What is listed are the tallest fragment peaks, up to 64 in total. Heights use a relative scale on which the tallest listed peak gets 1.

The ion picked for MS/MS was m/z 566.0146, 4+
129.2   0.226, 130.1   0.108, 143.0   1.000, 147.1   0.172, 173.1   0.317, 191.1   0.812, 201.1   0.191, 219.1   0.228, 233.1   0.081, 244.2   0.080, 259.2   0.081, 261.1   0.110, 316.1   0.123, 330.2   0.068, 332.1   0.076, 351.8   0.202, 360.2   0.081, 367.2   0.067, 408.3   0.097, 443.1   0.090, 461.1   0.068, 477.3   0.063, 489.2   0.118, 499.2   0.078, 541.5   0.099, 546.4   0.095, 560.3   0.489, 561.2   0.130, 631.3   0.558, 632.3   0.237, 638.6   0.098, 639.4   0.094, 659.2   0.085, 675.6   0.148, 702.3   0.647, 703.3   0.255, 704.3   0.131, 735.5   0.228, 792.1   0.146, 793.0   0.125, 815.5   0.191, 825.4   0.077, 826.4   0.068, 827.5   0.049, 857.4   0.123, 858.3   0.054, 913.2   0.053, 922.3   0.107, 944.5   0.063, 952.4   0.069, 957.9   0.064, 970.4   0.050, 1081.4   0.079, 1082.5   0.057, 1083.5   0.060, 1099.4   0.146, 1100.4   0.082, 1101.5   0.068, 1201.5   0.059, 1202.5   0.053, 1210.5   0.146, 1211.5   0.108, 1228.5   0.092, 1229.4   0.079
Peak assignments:
147.1,y1
360.2,y3
489.2,y4
560.3,y5
631.3,y6
316.1,y6 2+
702.3,y7
351.8,y7 2+
815.5,y8
408.3,y8 2+
944.5,y9
1201.5,y11
735.5,y13 2+
857.4,y15 2+
922.3,y16 2+
638.6,y17 3+
219.1,b2
659.2,b11 2+
129.2,y1-H2O
330.2,b3-H2O
191.1,a2
792.1,y14 2+ or b7
561.2,y5 isotope
632.3,y6 isotope
703.3,y7 isotope
1202.5,y11 isotope
ID: SMEAEMIHMQEELAAAERGK - 99%
Modified residues: none | Formula: C92H153N27O33S3 | Calculated monoisotopic mass: 2260.0286 Da | Explained intensity: 55%

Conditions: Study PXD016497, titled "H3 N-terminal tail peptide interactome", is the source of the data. The specimen is from Xenopus laevis. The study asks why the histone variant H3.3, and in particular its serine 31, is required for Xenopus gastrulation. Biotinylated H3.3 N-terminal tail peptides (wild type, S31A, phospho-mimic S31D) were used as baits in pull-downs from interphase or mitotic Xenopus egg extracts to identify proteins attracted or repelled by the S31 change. The sample: material: egg extract; extract: biotinylated H3.3 N-terminal tail peptide pull-down, streptavidin beads. The enzyme used for digestion was trypsin. Which instrument and fragmentation? Orbitrap Fusion and HCD. Fragment masses are of low resolution, good to about 0.5 m/z.